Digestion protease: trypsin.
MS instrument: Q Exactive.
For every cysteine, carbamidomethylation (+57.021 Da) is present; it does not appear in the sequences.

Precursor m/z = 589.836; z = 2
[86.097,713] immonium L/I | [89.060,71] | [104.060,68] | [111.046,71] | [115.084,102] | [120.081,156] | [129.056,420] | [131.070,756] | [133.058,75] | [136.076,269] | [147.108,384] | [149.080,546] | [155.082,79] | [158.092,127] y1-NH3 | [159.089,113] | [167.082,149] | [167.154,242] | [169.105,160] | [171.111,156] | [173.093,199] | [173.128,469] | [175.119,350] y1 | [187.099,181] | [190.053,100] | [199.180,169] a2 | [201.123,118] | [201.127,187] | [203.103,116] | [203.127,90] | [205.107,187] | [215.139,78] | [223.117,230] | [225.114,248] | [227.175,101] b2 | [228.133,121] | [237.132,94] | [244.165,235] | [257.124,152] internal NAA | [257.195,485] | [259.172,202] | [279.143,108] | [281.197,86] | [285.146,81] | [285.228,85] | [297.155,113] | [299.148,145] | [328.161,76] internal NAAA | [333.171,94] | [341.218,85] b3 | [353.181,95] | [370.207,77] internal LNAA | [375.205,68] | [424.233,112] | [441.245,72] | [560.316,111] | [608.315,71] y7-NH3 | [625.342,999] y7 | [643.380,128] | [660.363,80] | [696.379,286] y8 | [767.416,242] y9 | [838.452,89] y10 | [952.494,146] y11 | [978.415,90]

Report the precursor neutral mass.
It is 1177.657 Da, since (m/z − 1.00728) × 2 gives that value.

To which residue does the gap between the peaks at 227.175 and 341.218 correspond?
It works out to 114.043, which fits asparagine (N) (residue mass 114.043).

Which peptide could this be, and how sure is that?
ILNAAAPPGGAAR - very high

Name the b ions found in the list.
b2 and b3.